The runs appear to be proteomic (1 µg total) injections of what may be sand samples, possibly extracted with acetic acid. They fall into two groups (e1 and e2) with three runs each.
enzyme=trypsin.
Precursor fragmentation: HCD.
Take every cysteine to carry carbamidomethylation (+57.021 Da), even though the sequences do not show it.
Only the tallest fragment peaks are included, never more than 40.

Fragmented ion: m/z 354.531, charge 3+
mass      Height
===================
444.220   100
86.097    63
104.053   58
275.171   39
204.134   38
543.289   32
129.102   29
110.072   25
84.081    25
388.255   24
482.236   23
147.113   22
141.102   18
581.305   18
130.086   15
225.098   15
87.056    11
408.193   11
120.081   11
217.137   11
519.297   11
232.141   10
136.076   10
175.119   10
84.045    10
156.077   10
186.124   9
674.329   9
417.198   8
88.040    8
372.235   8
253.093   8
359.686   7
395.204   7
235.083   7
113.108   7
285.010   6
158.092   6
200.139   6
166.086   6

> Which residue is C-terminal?
Lysine, K.

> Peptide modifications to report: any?
Negative.

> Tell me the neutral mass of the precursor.
1060.571 Da = 3 × (m/z − 1.00728).

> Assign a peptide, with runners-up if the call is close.
- RATDVMLAGK (90%)
- RATDVMIAGK (5%)

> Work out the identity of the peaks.
imm(K-NH3) 84.081, imm(L/I) 86.097, imm(D) 88.040, imm(M) 104.053, y1-H2O 129.102, y1-NH3 130.086, y1 147.113, y2-H2O 186.124, y2 204.134, y3 275.171, y4 388.255, b4 444.220, y5 519.297, b5 543.289, b6 674.329